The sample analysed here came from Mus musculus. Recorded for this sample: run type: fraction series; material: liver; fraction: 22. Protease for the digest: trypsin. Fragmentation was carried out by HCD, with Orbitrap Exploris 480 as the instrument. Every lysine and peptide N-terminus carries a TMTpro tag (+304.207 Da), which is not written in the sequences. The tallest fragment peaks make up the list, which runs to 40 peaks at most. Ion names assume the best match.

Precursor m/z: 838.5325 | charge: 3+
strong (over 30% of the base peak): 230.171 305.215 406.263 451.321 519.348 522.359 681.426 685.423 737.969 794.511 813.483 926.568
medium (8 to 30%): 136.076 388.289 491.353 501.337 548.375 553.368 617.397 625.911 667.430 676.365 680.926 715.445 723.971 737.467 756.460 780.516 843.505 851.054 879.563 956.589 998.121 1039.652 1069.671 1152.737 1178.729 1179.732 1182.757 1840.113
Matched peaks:
y1 +K: 451.321
y2 +A: 522.359
y3 +Y: 685.423
y4 +A: 756.460
y5 +G: 813.483
y6 +I: 926.568
y7 +L: 1039.652
y8 +L: 1152.737
y13^2+: 998.121
b1 +T: 406.263
b2 +I: 519.348
b5^2+ +PGK: 553.368
b6^2+ +Q: 617.397
b7^2+ +Q: 681.426
b8^2+ +L: 737.969
b9^2+ +L: 794.511
b10^2+ +I: 851.054
b11^2+ +G: 879.563
b2-H2O: 501.337
a2: 491.353
int. PGKQ: 715.445
int. PGKQQ: 843.505
int. PGKQQL: 956.589
immonium Y: 136.076
whole tag: 305.215
Leading candidate: TIPGKQQLLIGAYAK
Est. probability: 0.99
Lower-ranked matches: none
Mods: only the fixed ones; Elemental formula: C98[13C]21H200N22[15N]6O29; Matched intensity: 77%; Source protein: T-complex protein 1 subunit eta (Cct7, P80313); Protein positions: 426-440; Protein's organism: Mus musculus; Neutral mass: 2512.576 Da; Stretches of unproven order: P3-K5